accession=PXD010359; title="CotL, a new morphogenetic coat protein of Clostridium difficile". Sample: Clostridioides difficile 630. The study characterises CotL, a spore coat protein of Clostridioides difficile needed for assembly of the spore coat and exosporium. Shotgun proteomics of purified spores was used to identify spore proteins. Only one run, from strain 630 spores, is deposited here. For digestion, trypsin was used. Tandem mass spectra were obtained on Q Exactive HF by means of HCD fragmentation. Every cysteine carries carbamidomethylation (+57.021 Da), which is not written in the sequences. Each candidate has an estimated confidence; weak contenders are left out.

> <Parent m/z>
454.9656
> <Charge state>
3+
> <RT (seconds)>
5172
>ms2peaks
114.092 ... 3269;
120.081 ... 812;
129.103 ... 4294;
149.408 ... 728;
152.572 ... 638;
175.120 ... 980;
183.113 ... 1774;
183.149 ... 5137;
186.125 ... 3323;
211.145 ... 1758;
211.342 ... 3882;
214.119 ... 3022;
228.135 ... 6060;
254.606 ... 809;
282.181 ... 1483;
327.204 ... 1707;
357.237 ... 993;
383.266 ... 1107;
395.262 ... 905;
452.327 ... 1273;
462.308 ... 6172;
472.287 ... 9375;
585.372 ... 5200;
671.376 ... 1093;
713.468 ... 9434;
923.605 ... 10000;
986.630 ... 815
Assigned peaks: y1 (175.120) | int IP-CO (183.149) | int NV-CO (186.125) | int IP (211.145) | int NV (214.119) | b2 (228.135) | b3 (327.204) | y6 2+ (357.237) | int IPIK (452.327) | y8 2+ (462.308) | y4 (472.287) | y5 (585.372) | y6 (713.468) | y8 (923.605)
Interpretation: LNVIPIKLPSLR - near certain
Elemental formula: C64H115N17O15
Monoisotopic mass: 1361.8759 Da
Matched intensity: 75%
Backbone bonds with an ion: 7 of 11
From protein: Sigma-54 interacting protein (CD630_32330, Q17ZX8)
Location: 442-453
Protein's organism: Clostridioides difficile
Precursor neutral mass: 1361.875 Da